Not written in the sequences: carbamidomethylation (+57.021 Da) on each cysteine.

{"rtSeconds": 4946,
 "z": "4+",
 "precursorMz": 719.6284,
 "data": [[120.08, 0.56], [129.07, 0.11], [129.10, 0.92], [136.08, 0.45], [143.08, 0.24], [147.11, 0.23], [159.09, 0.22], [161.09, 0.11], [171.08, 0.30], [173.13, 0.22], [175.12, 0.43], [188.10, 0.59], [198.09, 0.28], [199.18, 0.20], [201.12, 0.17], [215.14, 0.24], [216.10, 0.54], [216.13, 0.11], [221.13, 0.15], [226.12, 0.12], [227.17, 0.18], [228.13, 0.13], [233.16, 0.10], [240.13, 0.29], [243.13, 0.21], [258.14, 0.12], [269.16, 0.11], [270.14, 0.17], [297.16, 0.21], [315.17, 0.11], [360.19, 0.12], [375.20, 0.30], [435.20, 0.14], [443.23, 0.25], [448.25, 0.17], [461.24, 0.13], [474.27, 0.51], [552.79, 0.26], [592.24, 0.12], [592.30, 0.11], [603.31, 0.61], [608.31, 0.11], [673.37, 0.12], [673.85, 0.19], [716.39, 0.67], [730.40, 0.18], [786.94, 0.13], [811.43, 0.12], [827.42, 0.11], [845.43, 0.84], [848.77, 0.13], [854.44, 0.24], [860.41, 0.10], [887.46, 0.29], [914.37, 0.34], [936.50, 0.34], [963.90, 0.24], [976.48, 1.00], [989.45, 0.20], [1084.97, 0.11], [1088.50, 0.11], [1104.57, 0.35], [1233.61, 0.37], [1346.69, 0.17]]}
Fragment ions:
int TV-28 173.13
y1 175.12
y3^2 188.10
b2-18 198.09
int IL-28 199.18
int TV 201.12
int LE-28 215.14
b2 216.10
int SK 216.13
int IL 227.17
int EK-18 240.13
int LE 243.13
int EK 258.14
b3-18 297.16
b3 315.17
y3 375.20
y4 474.27
y9^2 552.79
y5 603.31
y10-18^2 608.31
y11^2 673.85
y6 716.39
y12^2 730.40
y13^2 786.94
y20^3 811.43
y7-18 827.42
y7 845.43
y21^3 854.44
y22^3 887.46
y8 976.48
y9 1104.57
y10 1233.61
y11 1346.69
Proposed sequence: NTVETEREESKILLEKMELEVAER (confident, 99%)
Mass error: +7.0 ppm | Matched intensity: 61% | Species: Homo sapiens

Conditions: Species sampled: Homo sapiens. The proteins had been digested by trypsin. MS/MS fragmentation: HCD.